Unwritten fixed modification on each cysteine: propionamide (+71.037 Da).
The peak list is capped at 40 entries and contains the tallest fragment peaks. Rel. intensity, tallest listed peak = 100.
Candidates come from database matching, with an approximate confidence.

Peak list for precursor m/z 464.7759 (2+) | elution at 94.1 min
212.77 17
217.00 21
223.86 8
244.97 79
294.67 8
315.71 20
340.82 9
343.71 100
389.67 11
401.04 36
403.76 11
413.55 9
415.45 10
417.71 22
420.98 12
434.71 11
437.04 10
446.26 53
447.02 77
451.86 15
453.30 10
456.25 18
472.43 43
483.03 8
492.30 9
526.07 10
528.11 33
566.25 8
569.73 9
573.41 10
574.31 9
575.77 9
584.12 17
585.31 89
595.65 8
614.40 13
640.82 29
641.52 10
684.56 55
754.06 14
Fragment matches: y5 585.31, b2 244.97, y6 684.56, y4 472.43, y3 401.04, b5 528.11, a2 217.00
Peptide: DEVLAILR
Chance of being right: 99%
Calculated mass: 927.5389 Da
Matched intensity: 37%
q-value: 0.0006
From protein: Sulfate adenylyltransferase (sat, A0ABQ0EAQ0)
Taxon: Desulfovibrio falkowii
Measured neutral mass: 927.537 Da

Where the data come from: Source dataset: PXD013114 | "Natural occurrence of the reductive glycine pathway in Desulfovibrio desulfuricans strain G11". The sample was obtained from Desulfovibrio falkowii. Tests whether Desulfovibrio desulfuricans strain G11 fixes CO2 through the reductive glycine pathway. Label-free proteomes of cells grown autotrophically (H2/CO2/sulphate) were compared with cells grown heterotrophically with added acetate (acetate/H2/CO2/sulphate), in biological replicates; only two heterotrophic runs are in this set. Cleavage enzyme: trypsin. MS/MS on LTQ Orbitrap, fragmentation by CID. MS2 resolution: low (0.5 m/z tolerance).